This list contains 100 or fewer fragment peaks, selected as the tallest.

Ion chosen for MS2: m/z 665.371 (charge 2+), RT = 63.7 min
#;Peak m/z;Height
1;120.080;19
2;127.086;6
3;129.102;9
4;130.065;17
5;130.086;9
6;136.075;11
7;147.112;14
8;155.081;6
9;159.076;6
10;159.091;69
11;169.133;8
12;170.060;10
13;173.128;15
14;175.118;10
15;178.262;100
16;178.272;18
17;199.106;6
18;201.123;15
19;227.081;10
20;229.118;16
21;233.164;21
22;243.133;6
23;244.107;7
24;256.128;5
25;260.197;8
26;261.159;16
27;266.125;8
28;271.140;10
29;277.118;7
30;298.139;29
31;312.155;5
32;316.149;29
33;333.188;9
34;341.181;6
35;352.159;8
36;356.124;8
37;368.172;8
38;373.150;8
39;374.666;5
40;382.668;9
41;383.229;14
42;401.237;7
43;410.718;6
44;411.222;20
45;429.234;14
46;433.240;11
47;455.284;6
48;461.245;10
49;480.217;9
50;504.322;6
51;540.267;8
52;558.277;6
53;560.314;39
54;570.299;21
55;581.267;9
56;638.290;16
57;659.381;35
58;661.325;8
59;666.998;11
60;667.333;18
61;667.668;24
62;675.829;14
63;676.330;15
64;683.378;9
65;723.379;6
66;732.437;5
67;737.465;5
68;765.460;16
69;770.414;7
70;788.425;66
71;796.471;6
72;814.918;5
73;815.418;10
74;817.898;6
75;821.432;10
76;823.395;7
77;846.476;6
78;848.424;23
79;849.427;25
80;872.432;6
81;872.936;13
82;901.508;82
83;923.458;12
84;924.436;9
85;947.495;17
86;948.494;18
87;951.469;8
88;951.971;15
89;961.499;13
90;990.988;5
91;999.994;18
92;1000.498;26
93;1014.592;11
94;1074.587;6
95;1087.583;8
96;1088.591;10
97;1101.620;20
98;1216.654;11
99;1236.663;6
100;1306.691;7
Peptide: IDSILEVVQTGR (prob. 99%)
Mods: none | Theoretical neutral mass: 1328.7300 Da | Explained intensity: 30% | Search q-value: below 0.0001 | Protein match: Protein associated with LIN7 2, MAGUK p55 family member (PALS2, A0A096NW04) | Protein positions: 440-451 | Order not fixed by the main ion series: T10-G11
Peak annotations: y1 175.12 | y3 333.19 | y4 461.25 | y5 560.31 | y6 659.38 | y7 788.43 | y8 901.51 | y9 1014.59 | y10 1101.62 | y11 1216.65 | b2 229.12 | b3 316.15 | b4 429.23 | b3-18 298.14 | b4-18 411.22 | a2 201.12 | a4 401.24 | int(ILEV) 455.28

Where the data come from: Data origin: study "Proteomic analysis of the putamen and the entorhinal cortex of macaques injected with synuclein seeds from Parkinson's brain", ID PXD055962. Proteins were digested with trypsin. Instrument: Orbitrap Fusion Lumos; fragmentation: HCD.